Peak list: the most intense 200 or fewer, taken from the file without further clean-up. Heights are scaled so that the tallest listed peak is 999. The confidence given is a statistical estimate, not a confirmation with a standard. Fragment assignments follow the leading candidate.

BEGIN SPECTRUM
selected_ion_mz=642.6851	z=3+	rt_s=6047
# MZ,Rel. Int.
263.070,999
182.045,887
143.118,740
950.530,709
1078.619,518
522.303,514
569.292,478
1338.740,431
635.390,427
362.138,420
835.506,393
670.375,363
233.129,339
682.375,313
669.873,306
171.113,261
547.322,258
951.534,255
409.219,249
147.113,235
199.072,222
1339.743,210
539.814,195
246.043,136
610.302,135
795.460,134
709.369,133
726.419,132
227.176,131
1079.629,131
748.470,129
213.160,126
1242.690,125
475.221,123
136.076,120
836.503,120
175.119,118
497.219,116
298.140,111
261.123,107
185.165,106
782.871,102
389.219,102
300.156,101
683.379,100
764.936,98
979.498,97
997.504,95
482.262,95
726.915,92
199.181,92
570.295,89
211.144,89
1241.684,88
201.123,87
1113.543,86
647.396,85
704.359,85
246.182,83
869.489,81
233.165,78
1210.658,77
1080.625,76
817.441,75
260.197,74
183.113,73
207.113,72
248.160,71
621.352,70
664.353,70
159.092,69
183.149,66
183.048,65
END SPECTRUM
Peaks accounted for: y1 +R = 175.119, y3 +FS = 409.219, y4 +L = 522.303, y5 +L = 635.390, y6 +L = 748.470, y7 +S = 835.506, y8 +D = 950.530, y9 +K = 1078.619, y9++ = 539.814, y10 +Y = 1241.684, y10++ = 621.352, y11 +P = 1338.740, y11++ = 669.873, y12++ +L = 726.419, b2 +DM[Oxidation] = 263.070, b3 +V = 362.138, b4 +I = 475.221, b2-CH4SO = 199.072, b3-CH4SO = 298.140, SL-H2O internal = 183.113, LP-CO internal = 183.149, VI-CO internal = 185.165, IL-CO internal = 199.181, SL internal = 201.123, LP internal = 211.144, VI internal = 213.160, IL internal = 227.176, PY-CO internal = 233.129, PY internal = 261.123, PYK internal = 389.219, PYKDSL internal = 704.359, imm. Y = 136.076, y11++ iso1 = 670.375, y12++ iso1 = 726.915, y7 iso1 = 836.503, y8 iso1 = 951.534, y9 iso1 = 1079.629, y9 iso2 = 1080.625, y10 iso1 = 1242.690, y11 iso1 = 1339.743
Sequence: DM[Oxidation]VILPYKDSLLLFSR
Match confidence: secure
Mods: oxidation on M2 | Monoisotopic mass: 1925.0332 Da | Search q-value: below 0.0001 | Protein match: Glucose-6-phosphate isomerase (KK1_009291, A0A151TSL9) | Protein positions: 366-381 | Species: Cajanus cajan

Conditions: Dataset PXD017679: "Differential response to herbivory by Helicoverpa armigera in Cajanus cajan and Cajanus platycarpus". Sample: Cajanus cajan. Sample conditions: material: leaf. Enzymatic digestion was performed using trypsin. Spectra from Q Exactive HF.